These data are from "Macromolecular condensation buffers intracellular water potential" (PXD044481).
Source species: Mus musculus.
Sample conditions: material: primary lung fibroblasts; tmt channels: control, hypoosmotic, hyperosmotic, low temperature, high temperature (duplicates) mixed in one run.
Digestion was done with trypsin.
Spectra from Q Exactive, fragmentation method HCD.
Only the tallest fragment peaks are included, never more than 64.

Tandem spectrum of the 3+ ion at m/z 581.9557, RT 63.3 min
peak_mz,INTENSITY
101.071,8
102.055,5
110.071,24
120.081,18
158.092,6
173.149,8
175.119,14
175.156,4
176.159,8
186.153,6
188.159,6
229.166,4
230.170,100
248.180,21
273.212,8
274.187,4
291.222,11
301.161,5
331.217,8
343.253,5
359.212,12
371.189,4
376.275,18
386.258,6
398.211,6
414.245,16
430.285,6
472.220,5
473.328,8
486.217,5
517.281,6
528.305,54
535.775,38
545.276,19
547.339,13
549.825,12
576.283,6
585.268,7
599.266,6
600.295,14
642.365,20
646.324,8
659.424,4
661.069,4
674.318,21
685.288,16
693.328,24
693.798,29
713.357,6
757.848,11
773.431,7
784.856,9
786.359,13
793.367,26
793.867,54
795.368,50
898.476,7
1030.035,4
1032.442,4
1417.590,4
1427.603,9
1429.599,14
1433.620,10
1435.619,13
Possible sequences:
  [+229.1629]-EGEEFQPEGNK[+229.1629] plus a sodium ion in place of a proton (+21.982 Da), site not determined	0.90
Protein match: BMP-binding endothelial regulator protein (Bmper, Q8CJ69)
Position in protein: 175-185
Organism: Mus musculus
Measured neutral mass: 1742.845 Da
What each peak is: 376.275 (y1), 547.339 (y3), 398.211 (y5++), 535.775 (y7++), 600.295 (y8++), 693.328 (y10++), 359.212 (b1), 545.276 (b3), 674.318 (b4), 331.217 (a1), 517.281 (a3), 646.324 (a4), 576.283 (precursor-NH3+++), 101.071 (Q immonium), 102.055 (E immonium), 120.081 (F immonium), 230.170 (whole tag)